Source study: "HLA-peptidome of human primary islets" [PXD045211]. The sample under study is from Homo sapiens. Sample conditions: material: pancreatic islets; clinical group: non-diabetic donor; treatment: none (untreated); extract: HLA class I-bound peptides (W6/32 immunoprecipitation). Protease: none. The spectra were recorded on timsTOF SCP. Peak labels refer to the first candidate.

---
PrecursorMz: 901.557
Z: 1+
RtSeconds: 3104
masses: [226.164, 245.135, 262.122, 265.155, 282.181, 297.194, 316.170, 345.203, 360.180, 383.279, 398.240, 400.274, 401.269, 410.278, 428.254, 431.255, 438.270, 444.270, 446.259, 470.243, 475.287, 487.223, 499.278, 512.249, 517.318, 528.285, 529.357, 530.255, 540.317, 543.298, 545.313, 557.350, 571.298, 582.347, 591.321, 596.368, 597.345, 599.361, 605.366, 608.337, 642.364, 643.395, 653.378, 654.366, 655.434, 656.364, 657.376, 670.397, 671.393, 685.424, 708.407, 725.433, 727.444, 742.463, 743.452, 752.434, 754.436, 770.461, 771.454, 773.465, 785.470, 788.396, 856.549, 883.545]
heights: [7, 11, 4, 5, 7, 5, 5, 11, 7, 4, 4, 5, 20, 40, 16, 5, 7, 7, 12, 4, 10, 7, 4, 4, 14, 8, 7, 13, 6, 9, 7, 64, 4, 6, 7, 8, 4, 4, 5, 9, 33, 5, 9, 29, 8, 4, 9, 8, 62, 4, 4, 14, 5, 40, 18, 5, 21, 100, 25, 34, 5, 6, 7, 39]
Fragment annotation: 770.461 b7+; 557.350 b5+; 671.393 b6+; 410.278 b4+; 742.463 a7+; 883.545 parent-H2O+; 773.465 y7+; 642.364 internal PALFNV; 654.366 b6-NH3+; 771.454 b7+ isotope; 653.378 b6-H2O+; 543.298 internal PALFN; 282.181 internal PAL; 529.357 a5+; 540.317 b5-NH3+; 297.194 b3+; 605.366 y5+; 643.395 a6+; 262.122 internal FN
Peptide: KPALFNVL
Est. probability: 0.99
PTMs: none | Elemental formula: C44H72N10O10 | Monoisotopic mass: 900.5433 Da | Share of listed intensity explained: 59% | Bonds covered: 6 of 7 | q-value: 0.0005 | Organism: Homo sapiens